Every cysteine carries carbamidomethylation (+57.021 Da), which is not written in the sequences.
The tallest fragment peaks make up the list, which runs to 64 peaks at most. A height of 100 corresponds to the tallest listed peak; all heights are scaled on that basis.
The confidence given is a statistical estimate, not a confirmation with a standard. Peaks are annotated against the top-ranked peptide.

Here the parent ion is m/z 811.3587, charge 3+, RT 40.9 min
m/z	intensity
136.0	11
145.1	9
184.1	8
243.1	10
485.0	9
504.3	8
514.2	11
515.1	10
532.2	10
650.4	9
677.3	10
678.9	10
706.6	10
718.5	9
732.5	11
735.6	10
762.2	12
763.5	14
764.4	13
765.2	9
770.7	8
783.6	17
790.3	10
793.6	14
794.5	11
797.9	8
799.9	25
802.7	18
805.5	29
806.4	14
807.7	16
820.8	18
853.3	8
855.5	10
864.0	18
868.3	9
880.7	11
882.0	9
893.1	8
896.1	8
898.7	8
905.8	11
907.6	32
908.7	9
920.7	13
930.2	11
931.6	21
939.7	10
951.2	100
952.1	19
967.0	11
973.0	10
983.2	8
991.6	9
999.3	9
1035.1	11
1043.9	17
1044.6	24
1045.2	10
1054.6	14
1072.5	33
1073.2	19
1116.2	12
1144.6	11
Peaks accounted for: y10 = 991.6; y17++ = 820.8; y18++ +S = 864.0; y19++ +S = 907.6; y20++ +S = 951.2; y21++ +W = 1043.9; y22++ +G = 1072.5; y23++ +S = 1116.2; y24++ +G = 1144.6; b2 +GS = 145.1; b6 = 532.2; b18++ = 793.6; b22++ = 973.0; b3-H2O = 184.1; b6-H2O = 514.2; y16++ or y24+++ = 763.5; precursor-H2O+++ = 805.5
Interpretation: GSGSGWSSSNGPHGSVSGQSSGFGHK
Chance of being right: 0.90
PTMs: none
Molecular formula: C100H146N34O38
Precursor error: +0.2 ppm
Intensity explained: 39%
Observed mass: 2431.054 Da
Residues the ladder does not order: G1-S2, N10-V16, S17-G18, Q19-G22, F23-K26

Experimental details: Derived from Homo sapiens. Plasma was cleared by centrifugation and L1CAM/CD171 exosomes were captured on antibody-coated ELISA plates. Exosomes were lysed in SDS, reduced, alkylated and digested with Trypsin/Lys-C on S-trap micro filters. Easy-nLC 1000 with a 50 cm C18 EASY-Spray column and an Orbitrap Fusion, label-free. Sample details: material: neuron-derived exosomes from blood plasma; clinical group: Parkinson disease; extract: L1CAM immunocapture, S-trap tryptic digest. Protein digestion was performed with trypsin. The instrument in this experiment was Orbitrap Fusion; ions were fragmented by HCD. MS2 resolution: low (0.5 m/z tolerance).